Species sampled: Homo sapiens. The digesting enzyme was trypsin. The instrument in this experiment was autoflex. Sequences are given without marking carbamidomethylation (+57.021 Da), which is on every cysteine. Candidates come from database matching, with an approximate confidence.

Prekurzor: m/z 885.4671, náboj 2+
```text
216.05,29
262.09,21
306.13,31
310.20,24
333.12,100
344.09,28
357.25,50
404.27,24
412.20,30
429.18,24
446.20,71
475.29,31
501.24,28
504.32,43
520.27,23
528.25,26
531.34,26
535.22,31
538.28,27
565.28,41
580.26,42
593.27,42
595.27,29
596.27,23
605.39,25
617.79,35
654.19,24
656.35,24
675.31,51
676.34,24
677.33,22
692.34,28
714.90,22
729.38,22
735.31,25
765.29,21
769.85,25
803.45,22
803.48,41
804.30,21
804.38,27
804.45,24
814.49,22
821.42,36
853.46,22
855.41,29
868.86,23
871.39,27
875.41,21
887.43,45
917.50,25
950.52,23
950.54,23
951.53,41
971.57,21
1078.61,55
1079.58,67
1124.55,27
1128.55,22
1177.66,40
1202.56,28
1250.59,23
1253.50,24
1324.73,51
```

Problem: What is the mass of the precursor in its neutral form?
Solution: Mass (neutral) 1768.920 Da, computed as (m/z − 1.00728) × 2.

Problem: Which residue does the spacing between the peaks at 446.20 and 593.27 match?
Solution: The gap amounts to 147.07; the matching residue is phenylalanine (F) at residue mass 147.07.

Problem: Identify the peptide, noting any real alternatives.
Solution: {"M(+15.99)NALFVQFAEVFPLK": 0.99}

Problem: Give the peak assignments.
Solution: 262.09 b2; 333.12 b3; 357.25 y3; 429.18 b4-NH3; 446.20 b4; 504.32 y4; 565.28 a5; 593.27 b5; 675.31 b6-NH3; 692.34 b6; 803.45 y14-NH3++; 803.48 y7; 950.54 y8; 1078.61 y9; 1177.66 y10; 1324.73 y11

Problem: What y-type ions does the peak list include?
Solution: y3, y4, y7, y8, y9, y10 and y11.

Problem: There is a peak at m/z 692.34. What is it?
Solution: The ion b6 gives the peak at m/z 692.34; it corresponds to the first 6 residues (MNALFV), charge 1+.